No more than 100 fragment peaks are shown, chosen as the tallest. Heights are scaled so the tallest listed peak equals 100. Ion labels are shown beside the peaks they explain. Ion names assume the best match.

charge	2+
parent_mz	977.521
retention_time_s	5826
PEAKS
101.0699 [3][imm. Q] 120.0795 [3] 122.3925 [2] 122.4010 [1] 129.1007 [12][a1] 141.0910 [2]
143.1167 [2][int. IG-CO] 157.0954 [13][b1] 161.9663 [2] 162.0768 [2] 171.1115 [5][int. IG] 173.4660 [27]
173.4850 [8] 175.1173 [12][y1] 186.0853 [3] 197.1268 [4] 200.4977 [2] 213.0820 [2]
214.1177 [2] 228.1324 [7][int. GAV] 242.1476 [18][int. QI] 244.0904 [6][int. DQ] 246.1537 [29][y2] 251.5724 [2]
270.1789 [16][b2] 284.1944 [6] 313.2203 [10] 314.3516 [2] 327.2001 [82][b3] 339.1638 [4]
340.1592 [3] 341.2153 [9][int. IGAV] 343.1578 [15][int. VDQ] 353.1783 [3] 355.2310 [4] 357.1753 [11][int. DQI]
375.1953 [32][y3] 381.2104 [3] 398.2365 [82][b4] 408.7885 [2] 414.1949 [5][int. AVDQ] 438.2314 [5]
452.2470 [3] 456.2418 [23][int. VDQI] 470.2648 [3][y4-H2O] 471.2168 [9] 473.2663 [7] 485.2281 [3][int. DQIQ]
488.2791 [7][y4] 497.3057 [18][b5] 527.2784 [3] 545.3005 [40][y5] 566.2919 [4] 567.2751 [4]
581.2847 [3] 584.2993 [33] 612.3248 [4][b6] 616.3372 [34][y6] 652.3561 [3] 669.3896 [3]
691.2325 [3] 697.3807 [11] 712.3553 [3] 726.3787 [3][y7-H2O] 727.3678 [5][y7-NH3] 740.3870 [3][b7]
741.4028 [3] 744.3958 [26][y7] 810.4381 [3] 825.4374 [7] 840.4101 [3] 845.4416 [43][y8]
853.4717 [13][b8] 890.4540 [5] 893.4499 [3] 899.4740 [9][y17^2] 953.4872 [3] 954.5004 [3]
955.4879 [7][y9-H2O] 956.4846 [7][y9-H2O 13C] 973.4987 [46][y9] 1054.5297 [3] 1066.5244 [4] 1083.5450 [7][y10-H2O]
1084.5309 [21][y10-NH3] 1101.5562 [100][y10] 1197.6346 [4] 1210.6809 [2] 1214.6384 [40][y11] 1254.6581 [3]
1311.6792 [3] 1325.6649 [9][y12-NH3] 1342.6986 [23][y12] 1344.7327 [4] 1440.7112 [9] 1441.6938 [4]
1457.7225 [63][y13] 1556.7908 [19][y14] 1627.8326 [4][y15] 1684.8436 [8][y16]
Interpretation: [+43.0058]-IIGAVDQIQQTQAGLEAR
Certainty: probable
Calculated monoisotopic mass: 1953.0280 Da; Share of listed intensity explained: 79%; Bonds covered: 17 of 17; Measured neutral mass: 1953.027 Da

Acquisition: Species sampled: Labeo rohita. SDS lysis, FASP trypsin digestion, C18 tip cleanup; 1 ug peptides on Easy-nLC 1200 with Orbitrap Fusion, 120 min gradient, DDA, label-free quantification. Enzyme: trypsin. The spectra come from Orbitrap Fusion, and fragmentation was by HCD.